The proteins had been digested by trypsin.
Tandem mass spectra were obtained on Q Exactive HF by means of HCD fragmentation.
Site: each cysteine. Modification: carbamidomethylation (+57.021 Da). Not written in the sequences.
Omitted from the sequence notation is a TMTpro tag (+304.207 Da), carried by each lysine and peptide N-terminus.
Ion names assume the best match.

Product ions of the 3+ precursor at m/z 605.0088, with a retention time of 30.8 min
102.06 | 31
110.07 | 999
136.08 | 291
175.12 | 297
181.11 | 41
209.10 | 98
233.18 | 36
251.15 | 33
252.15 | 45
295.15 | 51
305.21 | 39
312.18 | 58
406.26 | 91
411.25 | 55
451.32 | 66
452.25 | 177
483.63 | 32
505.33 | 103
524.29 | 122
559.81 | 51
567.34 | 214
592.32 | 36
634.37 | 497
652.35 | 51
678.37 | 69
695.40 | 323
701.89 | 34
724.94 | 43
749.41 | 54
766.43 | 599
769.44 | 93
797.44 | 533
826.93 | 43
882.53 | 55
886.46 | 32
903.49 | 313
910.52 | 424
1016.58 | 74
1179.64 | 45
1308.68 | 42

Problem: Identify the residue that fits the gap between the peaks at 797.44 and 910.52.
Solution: The residue mass of leucine or isoleucine (L/I) is 113.08, which matches the gap of 113.08.

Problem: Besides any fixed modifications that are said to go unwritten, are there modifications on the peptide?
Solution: No.

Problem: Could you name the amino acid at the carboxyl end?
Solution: Residue: arginine (R).

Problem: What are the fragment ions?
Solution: 175.12 y1+ +R | 312.18 y2+ +H | 411.25 y3+ +V | 567.34 y5+ +GV | 695.40 y6+ +Q | 766.43 y7+ +A | 903.49 y8+ +H | 452.25 y8++ | 1016.58 y9+ +L | 1179.64 y10+ +Y | 1308.68 y11+ +E | 406.26 b1+ +T | 505.33 b2+ +V | 634.37 b3+ +E | 797.44 b4+ +Y | 910.52 b5+ +L | 524.29 b6++ +H | 559.81 b7++ +A | 652.35 b9++ +QG | 701.89 b10++ +V | 295.15 y2-NH3+ | 678.37 y6-NH3+ | 749.41 y7-NH3+ | 886.46 y8-NH3+ | 769.44 a4+ | 882.53 a5+ | 181.11 int. HA-CO | 209.10 int. HA | 251.15 int. LH | 102.06 Imm-E | 110.07 Imm-H | 136.08 Imm-Y | 305.21 intact tag

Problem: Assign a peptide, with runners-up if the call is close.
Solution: TVEYLHAQGVVHR, firm

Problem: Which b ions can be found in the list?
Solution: b1, b2, b3, b4, b5, b6, b7, b9 and b10.